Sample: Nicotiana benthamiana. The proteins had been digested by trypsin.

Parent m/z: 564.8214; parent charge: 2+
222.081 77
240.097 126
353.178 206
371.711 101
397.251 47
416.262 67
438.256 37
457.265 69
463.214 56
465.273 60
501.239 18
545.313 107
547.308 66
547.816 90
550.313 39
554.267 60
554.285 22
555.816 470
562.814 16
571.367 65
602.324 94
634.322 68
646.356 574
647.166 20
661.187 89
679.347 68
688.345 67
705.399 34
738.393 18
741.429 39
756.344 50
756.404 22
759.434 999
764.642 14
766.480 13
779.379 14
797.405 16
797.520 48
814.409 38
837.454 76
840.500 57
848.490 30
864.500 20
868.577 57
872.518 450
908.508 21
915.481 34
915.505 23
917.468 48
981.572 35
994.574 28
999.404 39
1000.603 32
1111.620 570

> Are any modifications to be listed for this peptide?
No reportable modification.

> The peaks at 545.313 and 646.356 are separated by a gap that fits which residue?
That is a gap of 101.043, so it matches threonine (T) (residue mass 101.048).

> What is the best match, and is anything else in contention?
1. QQILTELQR | 99%

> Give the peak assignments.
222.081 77 ?
240.097 126 b2-NH3
353.178 206 b3-NH3
371.711 101 y6-NH3^2+
397.251 47 ?
416.262 67 y3
438.256 37 ?
457.265 69 int(ILTE)
463.214 56 ?
465.273 60 b4-H2O
501.239 18 ?
545.313 107 y4
547.308 66 ?
547.816 90 ?
550.313 39 ?
554.267 60 ?
554.285 22 ?
555.816 470 p-H2O^2+
562.814 16 ?
571.367 65 ?
602.324 94 ?
634.322 68 ?
646.356 574 y5
647.166 20 ?
661.187 89 ?
679.347 68 ?
688.345 67 ?
705.399 34 ?
738.393 18 ?
741.429 39 y6-H2O
756.344 50 ?
756.404 22 ?
759.434 999 y6
764.642 14 ?
766.480 13 ?
779.379 14 ?
797.405 16 ?
797.520 48 ?
814.409 38 ?
837.454 76 ?
840.500 57 ?
848.490 30 ?
864.500 20 ?
868.577 57 ?
872.518 450 y7
908.508 21 ?
915.481 34 ?
915.505 23 ?
917.468 48 ?
981.572 35 ?
994.574 28 ?
999.404 39 ?
1000.603 32 ?
1111.620 570 ?

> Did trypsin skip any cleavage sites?
No.

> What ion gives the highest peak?
The m/z 759.434 peak is y6, meaning the last 6 residues (LTELQR), charge 1+.